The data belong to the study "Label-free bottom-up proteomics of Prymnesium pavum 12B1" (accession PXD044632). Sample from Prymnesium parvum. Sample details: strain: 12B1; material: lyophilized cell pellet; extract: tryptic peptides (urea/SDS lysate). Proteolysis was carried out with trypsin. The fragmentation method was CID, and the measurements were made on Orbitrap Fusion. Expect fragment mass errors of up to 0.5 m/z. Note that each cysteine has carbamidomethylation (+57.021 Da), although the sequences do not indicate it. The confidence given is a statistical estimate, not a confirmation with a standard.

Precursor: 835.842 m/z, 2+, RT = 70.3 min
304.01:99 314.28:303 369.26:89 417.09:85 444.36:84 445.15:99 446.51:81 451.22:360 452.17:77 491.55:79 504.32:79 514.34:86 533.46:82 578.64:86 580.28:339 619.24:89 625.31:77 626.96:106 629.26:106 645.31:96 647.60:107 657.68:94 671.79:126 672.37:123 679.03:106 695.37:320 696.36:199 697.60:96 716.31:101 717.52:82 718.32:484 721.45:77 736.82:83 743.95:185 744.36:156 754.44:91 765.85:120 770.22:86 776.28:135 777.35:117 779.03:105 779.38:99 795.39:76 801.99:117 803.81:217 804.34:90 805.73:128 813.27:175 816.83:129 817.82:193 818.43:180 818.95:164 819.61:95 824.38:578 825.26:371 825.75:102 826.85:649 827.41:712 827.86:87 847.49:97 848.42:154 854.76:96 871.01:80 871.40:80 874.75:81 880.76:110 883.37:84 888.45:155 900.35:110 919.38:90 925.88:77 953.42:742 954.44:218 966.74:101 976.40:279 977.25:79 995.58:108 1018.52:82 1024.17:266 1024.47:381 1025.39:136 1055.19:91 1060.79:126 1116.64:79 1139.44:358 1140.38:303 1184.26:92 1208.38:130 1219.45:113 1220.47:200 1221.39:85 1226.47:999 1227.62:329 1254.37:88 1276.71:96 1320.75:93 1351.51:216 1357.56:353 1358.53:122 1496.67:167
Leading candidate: LAEMSDAEEDEFER (prob. 99%)
Modifications: none
Molecular formula: C68H103N17O30S
Calculated mass: 1669.6777 Da
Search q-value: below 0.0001
Taxon: Prymnesium parvum
Neutral mass: 1669.669 Da
Residues the ladder does not order: F12-E13
Peak assignments: 314.28 b_3 | 445.15 b_4 | 451.22 y_3 | 452.17 y_3 13C | 504.32 a_5 | 514.34 b_5-H2O | 580.28 y_4 | 619.24 a_6 | 629.26 b_6-H2O | 695.37 y_5 | 718.32 b_7 | 743.95 y_12^2 | 779.38 y_13^2 | 824.38 y_6 | 825.26 y_6 13C | 826.85 p-H2O^2 | 847.49 b_8 | 953.42 y_7 | 954.44 y_7 13C | 976.40 b_9 | 977.25 b_9 13C | 1024.47 y_8 | 1025.39 y_8 13C | 1139.44 y_9 | 1140.38 y_9 13C | 1220.47 b_11 | 1221.39 b_11 13C | 1226.47 y_10 | 1227.62 y_10 13C | 1357.56 y_11 | 1358.53 y_11 13C | 1496.67 b_13